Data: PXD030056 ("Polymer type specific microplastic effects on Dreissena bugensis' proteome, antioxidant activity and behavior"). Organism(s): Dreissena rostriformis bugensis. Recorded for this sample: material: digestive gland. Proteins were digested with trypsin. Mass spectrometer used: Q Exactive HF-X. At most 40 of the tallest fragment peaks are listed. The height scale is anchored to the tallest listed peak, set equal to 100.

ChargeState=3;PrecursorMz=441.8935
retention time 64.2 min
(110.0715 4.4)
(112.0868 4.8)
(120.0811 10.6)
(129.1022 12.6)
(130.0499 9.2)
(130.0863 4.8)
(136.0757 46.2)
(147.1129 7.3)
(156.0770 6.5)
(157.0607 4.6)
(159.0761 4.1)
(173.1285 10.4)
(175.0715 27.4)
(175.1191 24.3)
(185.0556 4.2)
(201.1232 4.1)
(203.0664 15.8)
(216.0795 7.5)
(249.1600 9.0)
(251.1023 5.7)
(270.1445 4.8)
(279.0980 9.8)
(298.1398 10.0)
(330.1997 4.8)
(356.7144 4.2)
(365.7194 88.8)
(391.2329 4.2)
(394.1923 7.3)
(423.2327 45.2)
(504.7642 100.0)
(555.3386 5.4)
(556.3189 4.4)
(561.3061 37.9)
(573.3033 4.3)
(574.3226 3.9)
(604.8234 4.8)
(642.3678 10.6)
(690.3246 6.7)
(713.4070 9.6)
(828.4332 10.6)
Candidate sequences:
#1 DSLYDASQLRR [almost certain]
Modifications: none
Molecular formula: C55H90N18O20
Matched intensity: 81%
Bond coverage: 7 of 10
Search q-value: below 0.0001
Measured neutral mass: 1322.659 Da
Residues whose order the peaks leave open: S7-R10
Peak annotations: imm R-NH3 at 112.0868, imm Y at 136.0757, internal AS at 159.0761, internal SL-CO at 173.1285, a2 at 175.0715, y1 at 175.1191, b2-H2O at 185.0556, internal SL at 201.1232, b2 at 203.0664, internal YD-CO at 251.1023, internal YD at 279.0980, b3-H2O at 298.1398, y5++ at 330.1997, y6-H2O++ at 356.7144, y6++ at 365.7194, y7++ at 423.2327, y8++ at 504.7642, y4-NH3 at 555.3386, y9++ at 561.3061, y10++ at 604.8234, y5-NH3 at 642.3678, y6-NH3 at 713.4070, y7-NH3 at 828.4332